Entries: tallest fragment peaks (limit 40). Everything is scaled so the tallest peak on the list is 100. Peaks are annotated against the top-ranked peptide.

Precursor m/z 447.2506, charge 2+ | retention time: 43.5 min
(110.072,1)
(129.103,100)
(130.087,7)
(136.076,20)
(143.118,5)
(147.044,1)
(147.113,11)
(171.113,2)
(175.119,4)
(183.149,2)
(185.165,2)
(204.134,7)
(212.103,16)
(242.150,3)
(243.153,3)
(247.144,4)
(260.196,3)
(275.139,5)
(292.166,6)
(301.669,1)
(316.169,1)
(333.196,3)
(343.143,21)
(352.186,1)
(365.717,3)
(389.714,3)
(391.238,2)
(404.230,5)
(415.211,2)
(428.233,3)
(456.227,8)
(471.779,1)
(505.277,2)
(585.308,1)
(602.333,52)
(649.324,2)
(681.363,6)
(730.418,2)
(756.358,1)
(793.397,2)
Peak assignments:
129.103 → y1-H2O
130.087 → y1-NH3
136.076 → imm(Y)
147.113 → y1
260.196 → y2
275.139 → b2-NH3
292.166 → b2
301.669 → y5²⁺
343.143 → internal PNM
365.717 → y6²⁺
391.238 → y3
456.227 → internal PNMI
505.277 → y4
585.308 → y5-NH3
602.333 → y5
ID: YKPNMIK (firm, 99%)
PTMs: none | Molecular formula: C41H68N10O10S | Calculated mass: 892.4841 Da | Precursor error: +2.9 ppm | From protein: Phosphoribosyltransferase domain-containing protein 1 (PRTFDC1, Q9NRG1) | Position in protein: 160-166 | Protein's organism: Homo sapiens | Observed mass: 892.487 Da | Stretches of unproven order: none

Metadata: Taxon: Homo sapiens. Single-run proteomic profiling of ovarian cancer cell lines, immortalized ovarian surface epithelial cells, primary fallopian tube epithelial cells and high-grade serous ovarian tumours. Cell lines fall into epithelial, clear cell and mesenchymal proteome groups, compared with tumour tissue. The sample: material: cell line; strain: TOV112D. The digest was prepared with trypsin. The fragments were produced by HCD.